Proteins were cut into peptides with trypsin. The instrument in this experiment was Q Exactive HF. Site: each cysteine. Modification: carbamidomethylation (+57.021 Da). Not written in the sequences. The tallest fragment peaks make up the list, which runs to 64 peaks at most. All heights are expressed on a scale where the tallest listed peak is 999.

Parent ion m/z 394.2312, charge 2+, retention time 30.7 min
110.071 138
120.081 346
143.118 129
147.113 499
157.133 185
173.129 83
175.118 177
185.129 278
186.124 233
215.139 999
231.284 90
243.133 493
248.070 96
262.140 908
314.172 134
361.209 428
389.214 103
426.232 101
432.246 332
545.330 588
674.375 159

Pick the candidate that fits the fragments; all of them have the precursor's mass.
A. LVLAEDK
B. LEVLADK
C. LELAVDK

Selected: C, LELAVDK.

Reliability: 0.99
Annotated peaks:
* 147.11 = y1
* 262.14 = y2
* 361.21 = y3
* 432.25 = y4
* 545.33 = y5
* 674.38 = y6
* 243.13 = b2
* 215.14 = a2
* 157.13 = int. LA-CO
* 185.13 = int. LA
* 314.17 = int. ELA